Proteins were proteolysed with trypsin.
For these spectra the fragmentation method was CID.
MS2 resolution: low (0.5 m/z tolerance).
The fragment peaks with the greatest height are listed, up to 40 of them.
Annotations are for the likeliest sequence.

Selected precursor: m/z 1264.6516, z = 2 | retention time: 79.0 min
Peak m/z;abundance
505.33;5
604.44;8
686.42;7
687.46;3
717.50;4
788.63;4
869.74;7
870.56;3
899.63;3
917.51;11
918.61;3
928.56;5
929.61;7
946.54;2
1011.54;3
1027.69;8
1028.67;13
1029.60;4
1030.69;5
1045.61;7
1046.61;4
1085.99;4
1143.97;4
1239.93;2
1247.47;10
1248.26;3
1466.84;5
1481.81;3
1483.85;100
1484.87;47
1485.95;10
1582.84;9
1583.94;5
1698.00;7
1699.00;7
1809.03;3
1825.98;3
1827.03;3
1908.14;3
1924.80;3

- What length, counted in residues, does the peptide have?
  22 residues long.

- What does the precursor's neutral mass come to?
  2527.289 Da = 2 × (m/z − 1.00728).

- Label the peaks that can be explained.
  505.33 y4, 604.44 y5 +V, 717.50 y6 +I, 788.63 y7 +A, 917.51 y8 +E, 1030.69 y9 +I, 1483.85 y13, 1582.84 y14 +V, 1698.00 y15 +D, 1825.98 y16 +Q, 946.54 b8, 1045.61 b9 +V, 899.63 y8-H2O, 1466.84 y13-NH3, 1809.03 y16-NH3, 686.42 b6-NH3, 928.56 b8-H2O, 929.61 b8-NH3, 1027.69 b9-H2O, 1028.67 b9-NH3, 1481.81 b13-NH3, 1908.14 b17-NH3, 687.46 b6-NH3 isotope, 1029.60 b9-NH3 isotope, 1046.61 b9 isotope, 1484.87 y13 isotope, 1699.00 y15 isotope, 1827.03 y16 isotope

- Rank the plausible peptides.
  1. QLLANYQDVPENLIEAIVESNR [0.99]